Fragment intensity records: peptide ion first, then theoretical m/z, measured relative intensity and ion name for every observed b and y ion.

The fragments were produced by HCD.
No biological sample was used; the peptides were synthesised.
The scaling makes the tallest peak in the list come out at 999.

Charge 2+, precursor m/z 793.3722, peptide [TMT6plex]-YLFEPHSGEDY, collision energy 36
182.081   30 <y1>
297.108   30 <y2>
393.234   180 <b1>
506.318   350 <b2>
508.774   100 <b6^2>
552.290   50 <b7^2>
580.801   30 <b8^2>
645.322   30 <b9^2>
653.386   410 <b3>
702.835   60 <b10^2>
707.263   60 <y6>
782.429   999 <b4>
804.316   90 <y7>
879.481   180 <b5>
1016.540   30 <b6>

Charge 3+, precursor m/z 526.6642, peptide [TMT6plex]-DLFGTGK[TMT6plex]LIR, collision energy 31
175.119   999 <y1>
288.203   30 <y2>
345.197   280 <b1>
379.776   20 <y4^2>
401.287   20 <y3>
408.287   50 <y5^2>
458.281   110 <b2>
458.811   30 <y6^2>
487.321   80 <y7^2>
560.856   70 <y8^2>
589.353   230 <b7^2>
617.398   230 <y9^2>
645.895   320 <b8^2>
662.371   40 <b4>
702.437   430 <b9^2>
973.636   10 <y7>

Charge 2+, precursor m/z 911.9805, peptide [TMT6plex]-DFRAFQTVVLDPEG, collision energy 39
205.082   130 <y2>
302.135   939 <y3>
345.197   330 <b1>
417.162   90 <y4>
492.266   50 <b2>
548.293   929 <b7^2>
597.827   999 <b8^2>
647.361   639 <b9^2>
648.367   70 <b3>
703.903   140 <b10^2>
719.404   30 <b4>
761.417   719 <b11^2>
866.472   50 <b5>
994.531   50 <b6>
1095.578   110 <b7>
1194.647   130 <b8>
1293.715   110 <b9>
1406.799   30 <b10>
1478.764   20 <y13>
1521.826   140 <b11>

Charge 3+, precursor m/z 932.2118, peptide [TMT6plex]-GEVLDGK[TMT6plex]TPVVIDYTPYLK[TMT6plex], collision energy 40
287.192   100 <b1>
376.276   959 <y1>
416.234   420 <b2>
489.360   549 <y2>
515.303   330 <b3>
579.350   290 <b7^2>
628.387   190 <b4>
629.874   380 <b8^2>
652.423   160 <y3>
678.400   80 <b9^2>
727.935   539 <b10^2>
743.414   779 <b5>
749.476   999 <y4>
777.469   280 <b11^2>
800.435   100 <b6>
819.471   20 <y12^2>
834.011   80 <b12^2>
850.524   180 <y5>
891.524   390 <b13^2>
973.056   50 <b14^2>
1013.587   100 <y6>
1023.580   20 <b15^2>
1026.611   20 <y14^2>
1128.614   90 <y7>
1140.666   20 <y16^2>
1157.693   70 <b7>
1241.698   70 <y8>
1258.741   50 <b8>
1340.766   30 <y9>
1454.862   20 <b10>
1536.887   30 <y11>

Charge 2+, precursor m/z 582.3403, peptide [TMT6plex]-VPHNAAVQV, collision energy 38
246.145   40 <y2>
329.239   90 <b1>
339.200   679 <b4^2>
374.719   999 <b5^2>
410.237   599 <b6^2>
426.291   20 <b2>
459.772   50 <b7^2>
523.801   10 <b8^2>
563.350   50 <b3>
677.393   20 <b4>
748.430   20 <b5>
819.467   40 <b6>
918.536   20 <b7>

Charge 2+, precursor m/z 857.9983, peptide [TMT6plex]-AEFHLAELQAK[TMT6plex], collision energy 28
301.207   260 <b1>
376.276   539 <y1>
414.234   50 <b5^2>
430.250   789 <b2>
447.313   460 <y2>
449.753   50 <b6^2>
514.274   140 <b7^2>
569.843   90 <y8^2>
570.816   50 <b8^2>
575.371   410 <y3>
577.318   649 <b3>
634.845   30 <b9^2>
643.377   30 <y9^2>
688.456   470 <y4>
707.898   30 <y10^2>
714.377   999 <b4>
817.498   370 <y5>
827.461   619 <b5>
888.535   819 <y6>
898.498   380 <b6>
1001.619   529 <y7>
1027.541   559 <b7>
1138.678   380 <y8>
1140.625   260 <b8>
1268.684   280 <b9>
1285.747   200 <y9>
1339.721   160 <b10>
1414.789   90 <y10>

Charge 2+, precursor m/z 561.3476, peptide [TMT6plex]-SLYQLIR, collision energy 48
175.119   889 <y1>
288.203   100 <y2>
317.202   500 <b1>
401.287   100 <y3>
430.286   999 <b2>
529.346   50 <y4>
593.350   829 <b3>
692.409   90 <y5>
721.408   509 <b4>
805.493   40 <y6>
834.492   40 <b5>

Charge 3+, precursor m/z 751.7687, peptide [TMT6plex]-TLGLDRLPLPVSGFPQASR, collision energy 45
175.119   679 <y1>
262.151   120 <y2>
279.653   20 <y5^2>
331.218   470 <b1>
333.188   140 <y3>
425.214   130 <y8^2>
443.271   420 <b6^2>
444.302   320 <b2>
461.247   90 <y4>
499.813   90 <b7^2>
501.323   609 <b3>
548.340   100 <b8^2>
558.299   470 <y5>
604.882   390 <b9^2>
614.407   450 <b4>
653.408   120 <b10^2>
702.942   100 <b11^2>
705.368   80 <y6>
729.434   729 <b5>
746.458   460 <b12^2>
762.389   180 <y7>
762.936   160 <y14^2>
774.969   330 <b13^2>
848.503   90 <b14^2>
849.421   490 <y8>
885.536   60 <b6>
897.030   10 <b15^2>
905.502   40 <y17^2>
948.490   230 <y9>
962.044   40 <y18^2>
998.620   20 <b7>
1040.094   40 <b18^2>
1045.542   999 <y10>
1158.627   130 <y11>
1208.756   50 <b9>
1255.679   689 <y12>
1368.763   160 <y13>
1548.931   30 <b13>

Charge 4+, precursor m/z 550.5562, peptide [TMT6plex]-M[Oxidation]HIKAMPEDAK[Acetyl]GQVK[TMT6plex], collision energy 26
238.176   40 <y2^2>
302.205   50 <y3^2>
376.276   999 <y1>
415.768   50 <y5^2>
475.344   679 <y2>
479.264   200 <b6^2>
513.934   170 <b11^3>
514.265   160 <b2>
532.941   140 <b12^3>
575.627   80 <b13^3>
592.312   50 <b8^2>
603.403   120 <y3>
608.650   30 <b14^3>
621.848   50 <y9^2>
649.825   140 <b9^2>
660.424   360 <y4>
685.344   360 <b10^2>
687.368   30 <y10^2>
770.397   290 <b11^2>
798.907   180 <b12^2>
862.937   140 <b13^2>
957.521   70 <b6>

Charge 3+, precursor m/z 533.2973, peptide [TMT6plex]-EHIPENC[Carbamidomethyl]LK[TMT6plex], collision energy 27
248.639   20 <b2^2>
305.182   50 <b3^2>
325.199   40 <y3^2>
353.708   30 <b4^2>
359.213   20 <b1>
376.276   240 <y1>
382.220   40 <y4^2>
418.229   110 <b5^2>
475.251   110 <b6^2>
489.360   190 <y2>
495.268   999 <y6^2>
496.272   420 <b2>
551.810   70 <y7^2>
555.266   160 <b7^2>
609.356   659 <b3>
611.808   30 <b8^2>
649.390   110 <y3>
763.433   120 <y4>
835.451   30 <b5>
892.476   30 <y5>
949.494   10 <b6>
989.529   40 <y6>